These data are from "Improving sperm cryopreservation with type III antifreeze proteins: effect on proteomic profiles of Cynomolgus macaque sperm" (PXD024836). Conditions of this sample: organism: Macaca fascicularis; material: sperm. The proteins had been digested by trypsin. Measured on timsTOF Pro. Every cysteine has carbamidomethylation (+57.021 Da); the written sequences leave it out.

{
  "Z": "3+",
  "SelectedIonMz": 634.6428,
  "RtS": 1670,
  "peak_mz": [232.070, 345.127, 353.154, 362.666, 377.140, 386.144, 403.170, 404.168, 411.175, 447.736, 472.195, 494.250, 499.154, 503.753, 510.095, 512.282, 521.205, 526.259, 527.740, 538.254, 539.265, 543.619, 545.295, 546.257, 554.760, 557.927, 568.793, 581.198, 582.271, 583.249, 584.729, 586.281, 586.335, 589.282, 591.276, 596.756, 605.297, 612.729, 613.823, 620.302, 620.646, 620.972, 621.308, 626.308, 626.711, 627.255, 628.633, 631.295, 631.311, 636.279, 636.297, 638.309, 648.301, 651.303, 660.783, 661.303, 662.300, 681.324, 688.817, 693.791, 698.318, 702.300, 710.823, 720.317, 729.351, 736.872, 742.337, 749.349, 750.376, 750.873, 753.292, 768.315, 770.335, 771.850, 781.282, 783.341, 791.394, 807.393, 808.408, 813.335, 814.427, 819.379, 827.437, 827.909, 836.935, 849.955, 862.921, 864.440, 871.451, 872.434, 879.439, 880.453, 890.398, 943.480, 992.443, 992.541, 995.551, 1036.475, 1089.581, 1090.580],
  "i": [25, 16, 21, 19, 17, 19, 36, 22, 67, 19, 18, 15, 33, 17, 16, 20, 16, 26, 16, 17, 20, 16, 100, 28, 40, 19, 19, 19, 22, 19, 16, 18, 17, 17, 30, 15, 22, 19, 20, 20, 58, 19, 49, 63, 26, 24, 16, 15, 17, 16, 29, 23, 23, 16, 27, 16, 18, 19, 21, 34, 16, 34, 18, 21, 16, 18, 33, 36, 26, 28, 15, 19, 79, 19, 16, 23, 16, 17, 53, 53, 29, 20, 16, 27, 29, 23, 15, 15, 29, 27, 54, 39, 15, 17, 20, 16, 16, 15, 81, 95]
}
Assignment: CAK(carb)CLHPLANETFVAK, low, 40%
Fragment annotation: 808.408 = y(7)+, 879.439 = y(8)+ +A, 992.541 = y(9)+ +L, 1089.581 = y(10)+ +P, 545.295 = y(10)++, 613.823 = y(11)++ +H, 750.376 = y(13)++ +CL, 871.451 = y(15)++ +AK(carb), 232.070 = b(2)+ +CA, 403.170 = b(3)+ +K(carb), 813.335 = b(6)+ +CLH, 791.394 = y(7)-NH3+, 862.921 = y(15)-NH3++, 386.144 = b(3)-NH3+, 660.783 = b(11)-NH3++, 710.823 = b(12)-H2O++, 628.633 = p-H2O+++, 750.873 = y(13)++ isotope, 1090.580 = y(10)+ isotope